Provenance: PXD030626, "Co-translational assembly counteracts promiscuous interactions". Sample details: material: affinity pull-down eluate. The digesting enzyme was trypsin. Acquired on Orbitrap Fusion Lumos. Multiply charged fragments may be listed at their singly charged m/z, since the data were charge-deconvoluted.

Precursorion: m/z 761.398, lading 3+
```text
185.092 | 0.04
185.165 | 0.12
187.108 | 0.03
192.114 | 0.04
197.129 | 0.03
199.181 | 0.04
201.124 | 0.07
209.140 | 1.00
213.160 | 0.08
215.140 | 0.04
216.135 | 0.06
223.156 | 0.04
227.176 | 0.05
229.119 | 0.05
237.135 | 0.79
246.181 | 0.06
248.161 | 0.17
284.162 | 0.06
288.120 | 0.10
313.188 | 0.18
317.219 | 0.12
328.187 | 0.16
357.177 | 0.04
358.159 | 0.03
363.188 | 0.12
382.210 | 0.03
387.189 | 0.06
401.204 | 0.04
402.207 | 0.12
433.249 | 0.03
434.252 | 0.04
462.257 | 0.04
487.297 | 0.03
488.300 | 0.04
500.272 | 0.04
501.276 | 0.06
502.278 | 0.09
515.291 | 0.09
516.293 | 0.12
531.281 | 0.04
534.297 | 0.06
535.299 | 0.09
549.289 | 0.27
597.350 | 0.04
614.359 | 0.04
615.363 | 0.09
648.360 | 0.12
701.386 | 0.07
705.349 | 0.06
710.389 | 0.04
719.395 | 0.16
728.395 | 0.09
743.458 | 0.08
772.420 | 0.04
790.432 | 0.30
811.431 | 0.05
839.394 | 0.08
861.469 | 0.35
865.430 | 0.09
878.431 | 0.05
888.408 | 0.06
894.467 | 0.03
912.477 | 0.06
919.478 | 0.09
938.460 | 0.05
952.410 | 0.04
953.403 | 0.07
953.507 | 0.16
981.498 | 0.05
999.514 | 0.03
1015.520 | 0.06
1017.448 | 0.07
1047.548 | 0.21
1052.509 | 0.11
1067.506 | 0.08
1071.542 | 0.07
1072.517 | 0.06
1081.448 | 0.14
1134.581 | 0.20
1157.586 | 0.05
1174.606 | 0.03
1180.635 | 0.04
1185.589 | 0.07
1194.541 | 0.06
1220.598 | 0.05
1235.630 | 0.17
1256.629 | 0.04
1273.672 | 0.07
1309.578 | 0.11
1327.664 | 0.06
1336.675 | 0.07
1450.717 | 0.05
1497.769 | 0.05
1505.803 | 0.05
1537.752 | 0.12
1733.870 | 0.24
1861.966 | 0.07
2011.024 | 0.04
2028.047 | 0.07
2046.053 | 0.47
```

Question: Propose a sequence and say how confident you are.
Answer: HVPSKPVSNTTSWAAAVSVDTK
How sure: 98%

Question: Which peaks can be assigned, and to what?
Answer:
* 248.161 = y2
* 363.188 = y3
* 462.257 = y4
* 549.289 = y5
* 648.360 = y6
* 719.395 = y7
* 790.432 = y8
* 861.469 = y9
* 1134.581 = y11
* 1336.675 = y13
* 1450.717 = y14
* 1537.752 = y15
* 1861.966 = y18
* 2046.053 = y20
* 237.135 = b2
* 1235.630 = b12
* 531.281 = y5-H2O
* 701.386 = y7-H2O
* 772.420 = y8-H2O
* 2028.047 = y20-H2O
* 209.140 = a2
* 185.092 = internal-PS
* 187.108 = internal-VS
* 197.129 = internal-VP
* 216.135 = internal-SK
* 284.162 = internal-VPS
* 313.188 = internal-PSK
* 401.204 = internal-VSVD